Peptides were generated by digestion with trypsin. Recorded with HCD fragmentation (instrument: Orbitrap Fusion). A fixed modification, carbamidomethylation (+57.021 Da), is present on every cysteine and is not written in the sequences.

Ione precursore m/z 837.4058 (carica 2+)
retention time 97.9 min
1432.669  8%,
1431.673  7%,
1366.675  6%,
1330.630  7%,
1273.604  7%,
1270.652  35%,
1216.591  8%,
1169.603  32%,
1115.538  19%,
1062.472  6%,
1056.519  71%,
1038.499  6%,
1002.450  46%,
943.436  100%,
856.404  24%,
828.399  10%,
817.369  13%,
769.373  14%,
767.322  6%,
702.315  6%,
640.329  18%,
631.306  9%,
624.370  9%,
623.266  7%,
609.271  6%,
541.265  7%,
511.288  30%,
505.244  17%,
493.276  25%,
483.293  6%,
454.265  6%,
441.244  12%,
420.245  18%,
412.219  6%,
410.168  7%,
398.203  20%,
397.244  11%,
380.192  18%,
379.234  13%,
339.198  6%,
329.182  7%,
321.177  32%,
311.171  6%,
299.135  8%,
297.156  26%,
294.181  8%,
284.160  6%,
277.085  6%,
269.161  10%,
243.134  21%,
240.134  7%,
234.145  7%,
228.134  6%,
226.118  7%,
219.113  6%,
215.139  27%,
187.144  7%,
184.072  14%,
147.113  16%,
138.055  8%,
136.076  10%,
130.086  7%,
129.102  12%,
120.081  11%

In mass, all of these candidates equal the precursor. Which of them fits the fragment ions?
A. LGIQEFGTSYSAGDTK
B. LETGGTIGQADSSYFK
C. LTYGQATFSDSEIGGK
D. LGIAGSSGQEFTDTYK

LETGGTIGQADSSYFK, labeled B. Compare the matched b and y ions: 1 for A, 11 for B, 2 for C and 1 for D.

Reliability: 0.99
Ions assigned: 120.081 F immonium; 129.102 y1-H2O; 130.086 y1-NH3; 136.076 Y immonium; 147.113 y1; 215.139 a2; 243.134 b2; 294.181 y2; 329.182 internal GGTI; 541.265 b6-H2O; 631.306 y5; 817.369 y7; 828.399 parent-H2O++; 1002.450 y9; 1115.538 y10; 1216.591 y11; 1273.604 y12; 1330.630 y13; 1431.673 y14; 1432.669 y14 13C